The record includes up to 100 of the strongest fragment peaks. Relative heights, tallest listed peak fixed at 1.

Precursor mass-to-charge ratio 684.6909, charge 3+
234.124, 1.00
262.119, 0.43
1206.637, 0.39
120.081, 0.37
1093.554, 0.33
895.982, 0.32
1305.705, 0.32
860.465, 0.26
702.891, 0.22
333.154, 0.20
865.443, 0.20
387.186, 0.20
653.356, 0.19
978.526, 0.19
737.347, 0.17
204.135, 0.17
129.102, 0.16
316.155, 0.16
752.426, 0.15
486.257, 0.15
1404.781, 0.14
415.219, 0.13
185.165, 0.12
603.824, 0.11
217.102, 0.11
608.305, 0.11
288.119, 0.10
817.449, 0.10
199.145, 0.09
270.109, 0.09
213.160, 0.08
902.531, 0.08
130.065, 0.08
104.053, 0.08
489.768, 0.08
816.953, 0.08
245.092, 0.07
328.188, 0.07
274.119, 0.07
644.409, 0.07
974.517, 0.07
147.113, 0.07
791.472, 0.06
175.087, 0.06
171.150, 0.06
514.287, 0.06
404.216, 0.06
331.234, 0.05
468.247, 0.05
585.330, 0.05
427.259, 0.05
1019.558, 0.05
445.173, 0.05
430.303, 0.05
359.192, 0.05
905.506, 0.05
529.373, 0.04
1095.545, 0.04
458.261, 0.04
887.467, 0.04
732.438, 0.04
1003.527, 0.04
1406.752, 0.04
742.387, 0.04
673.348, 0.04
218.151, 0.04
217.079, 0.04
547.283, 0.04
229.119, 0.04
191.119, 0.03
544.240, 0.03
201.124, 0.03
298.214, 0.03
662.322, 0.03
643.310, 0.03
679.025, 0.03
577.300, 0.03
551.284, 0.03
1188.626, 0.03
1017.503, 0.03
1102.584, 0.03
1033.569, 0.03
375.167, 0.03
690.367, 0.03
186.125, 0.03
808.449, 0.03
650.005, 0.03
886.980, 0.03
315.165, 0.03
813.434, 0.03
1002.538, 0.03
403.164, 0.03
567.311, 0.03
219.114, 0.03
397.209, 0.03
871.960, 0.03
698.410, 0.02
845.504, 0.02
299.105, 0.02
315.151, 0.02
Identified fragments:
m/z 147.113: y(1) +K
m/z 204.135: y(2) +G
m/z 404.216: y(4) +AE
m/z 551.284: y(5) +F
m/z 608.305: y(6) +G
m/z 737.347: y(7) +E
m/z 865.443: y(8) +K
m/z 978.526: y(9) +I
m/z 489.768: y(9)²⁺
m/z 1093.554: y(10) +D
m/z 547.283: y(10)²⁺
m/z 1206.637: y(11) +L
m/z 603.824: y(11)²⁺
m/z 1305.705: y(12) +V
m/z 653.356: y(12)²⁺
m/z 1404.781: y(13) +V
m/z 702.891: y(13)²⁺
m/z 752.426: y(14)²⁺ +V
m/z 816.953: y(15)²⁺ +E
m/z 895.982: y(17)²⁺ +AS
m/z 262.119: b(2) +NF
m/z 333.154: b(3) +A
m/z 129.102: y(1)-H2O
m/z 186.125: y(2)-H2O
m/z 315.165: y(3)-H2O
m/z 387.186: y(4)-NH3
m/z 1188.626: y(11)-H2O
m/z 886.980: y(17)-H2O²⁺
m/z 887.467: y(17)-NH3²⁺
m/z 245.092: b(2)-NH3
m/z 403.164: b(4)-NH3
m/z 234.124: a(2)
m/z 679.025: precursor-NH3³⁺
m/z 171.150: internal VV-CO
m/z 185.165: internal VL-CO
m/z 191.119: internal FA-CO
m/z 199.145: internal VV
m/z 201.124: internal EV-CO
m/z 213.160: internal VL
m/z 219.114: internal FA
m/z 229.119: internal EV
m/z 270.109: internal ASE-H2O
m/z 288.119: internal ASE
m/z 298.214: internal VVV
m/z 328.188: internal EVV
m/z 415.219: internal SEVV
m/z 427.259: internal EVVV
m/z 486.257: internal DIKE
m/z 120.081: imm F
m/z 817.449: y(15)²⁺ iso1
Call: NFASEVVVLDIKEGFAEGK (90%)
Modifications: none | Error: -3.2 ppm | Intensity explained: 74% | Bonds covered: 16 of 18 | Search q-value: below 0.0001 | Protein: Malate dehydrogenase (mdh, F0RGC3) | Residues: 23-41 | Observed mass: 2051.051 Da

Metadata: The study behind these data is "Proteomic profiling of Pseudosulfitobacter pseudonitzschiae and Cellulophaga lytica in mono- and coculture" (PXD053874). Species in the dataset: Cellulophaga lytica and Pseudosulfitobacter pseudonitzschiae. The proteins had been digested by trypsin. Setup: Orbitrap Exploris 480, HCD.